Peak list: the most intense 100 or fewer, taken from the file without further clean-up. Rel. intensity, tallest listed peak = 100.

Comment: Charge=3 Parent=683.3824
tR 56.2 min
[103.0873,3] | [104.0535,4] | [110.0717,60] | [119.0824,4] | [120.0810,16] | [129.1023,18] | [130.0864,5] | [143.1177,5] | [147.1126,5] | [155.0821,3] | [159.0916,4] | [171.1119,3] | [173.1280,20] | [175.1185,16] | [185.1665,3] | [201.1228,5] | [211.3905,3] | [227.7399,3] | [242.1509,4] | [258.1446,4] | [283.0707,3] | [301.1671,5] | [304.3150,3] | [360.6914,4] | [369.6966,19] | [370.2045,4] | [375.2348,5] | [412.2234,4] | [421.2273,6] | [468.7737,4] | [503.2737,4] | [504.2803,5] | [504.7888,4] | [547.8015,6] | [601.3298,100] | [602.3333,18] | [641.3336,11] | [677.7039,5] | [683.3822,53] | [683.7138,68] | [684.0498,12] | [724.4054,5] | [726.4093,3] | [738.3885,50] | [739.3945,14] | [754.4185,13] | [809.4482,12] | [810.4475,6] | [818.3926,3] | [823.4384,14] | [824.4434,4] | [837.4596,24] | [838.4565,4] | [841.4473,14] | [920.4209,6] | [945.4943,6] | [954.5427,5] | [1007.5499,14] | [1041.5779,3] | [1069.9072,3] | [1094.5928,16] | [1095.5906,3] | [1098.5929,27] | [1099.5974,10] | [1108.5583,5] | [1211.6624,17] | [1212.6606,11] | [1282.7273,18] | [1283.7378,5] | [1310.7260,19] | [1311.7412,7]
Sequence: [+42.0106]-RAGLGSGLSLSGLVHPELSR (low, 40%)
Observed mass: 2047.125 Da
Peak assignments: 601.3298: y5+ | 683.7138: p+++ 13C | 110.0717: imm H | 683.3822: p+++ | 738.3885: y6+ | 1098.5929: b12+ | 837.4596: y7+ | 173.1280: int(LS-CO) | 369.6966: y6++ | 1310.7260: b14+ | 602.3333: y5+ 13C | 1211.6624: b13+ | 175.1185: y1+ | 1094.5928: y10+ | 841.4473: b9+ | 823.4384: b9-H2O+ | 1007.5499: y9+ | 739.3945: y6+ 13C | 754.4185: b8+ | 684.0498: p+++ 13C2 | 641.3336: b7+ | 1212.6606: b13+ 13C | 1099.5974: b12+ 13C | 421.2273: b9++ | 547.8015: y10++ | 677.7039: p-NH3+++ | 301.1671: y5++ | 724.4054: b15++ | 143.1177: int(GL-CO) | 504.2803: y4+ | 954.5427: b10+ | 201.1228: int(LS) | 375.2348: y3+ | 468.7737: b10-H2O++ | 838.4565: y7+ 13C | 412.2234: b9-H2O++ | 824.4434: b9-H2O+ 13C | 242.1509: int(AGL) | 258.1446: int(LGS) | 360.6914: y6-H2O++ | 1095.5906: y10+ 13C | 1041.5779: b11+ | 171.1119: int(GL)

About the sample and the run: Taxonomy: Homo sapiens. Conditions of this sample: run type: fraction series; material: kidney cortex biopsy, pooled; fraction: gel slice 11. For digestion, trypsin was used. Instrument used: Q Exactive HF.